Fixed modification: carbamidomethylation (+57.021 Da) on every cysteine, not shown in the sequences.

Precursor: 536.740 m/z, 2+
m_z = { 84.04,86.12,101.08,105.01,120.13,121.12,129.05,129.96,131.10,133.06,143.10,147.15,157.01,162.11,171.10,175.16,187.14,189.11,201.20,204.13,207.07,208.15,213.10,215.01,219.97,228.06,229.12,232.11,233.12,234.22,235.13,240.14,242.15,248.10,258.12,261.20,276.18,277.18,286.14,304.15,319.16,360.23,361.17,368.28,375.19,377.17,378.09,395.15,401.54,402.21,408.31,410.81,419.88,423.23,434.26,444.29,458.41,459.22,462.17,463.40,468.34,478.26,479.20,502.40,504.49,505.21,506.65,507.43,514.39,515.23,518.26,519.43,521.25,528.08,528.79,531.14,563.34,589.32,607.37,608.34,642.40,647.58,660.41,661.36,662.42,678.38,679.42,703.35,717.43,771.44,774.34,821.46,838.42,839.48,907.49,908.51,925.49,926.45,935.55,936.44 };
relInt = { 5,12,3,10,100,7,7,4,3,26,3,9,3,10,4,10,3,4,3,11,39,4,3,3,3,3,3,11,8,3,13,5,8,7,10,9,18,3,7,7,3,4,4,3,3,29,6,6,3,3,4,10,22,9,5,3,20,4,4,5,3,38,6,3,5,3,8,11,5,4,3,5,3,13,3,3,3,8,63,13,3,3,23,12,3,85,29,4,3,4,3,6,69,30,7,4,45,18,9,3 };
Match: FSCAETTTR 0.99
Formula: C43H69N13O17S | Matched intensity: 55% | Bond coverage: 7 of 8 | Observed mass: 1071.465 Da
Ion assignments:
y1: 175.16
a2: 207.07
b2: 235.13
y2-H2O: 258.12
y2: 276.18
y3-NH3: 360.23
b3-H2O or y3: 377.17
b3: 395.15
y7-H2O^2: 410.81
y7^2: 419.88
y4: 478.26
y4 13C: 479.20
p-H2O^2: 528.08
y5-H2O: 589.32
y5: 607.37
y5 13C: 608.34
y6-H2O: 660.41
y6: 678.38
y6 13C: 679.42
y7: 838.42
y7 13C: 839.48
y8-H2O: 907.49
y8-H2O 13C: 908.51
y8: 925.49
y8 13C: 926.45

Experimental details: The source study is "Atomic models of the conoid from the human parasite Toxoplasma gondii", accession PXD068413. The origin of the sample is Toxoplasma gondii. The digestion used trypsin. The mass spectrometer was Orbitrap Eclipse. Fragments were measured at unit resolution, so match them within 0.5 m/z.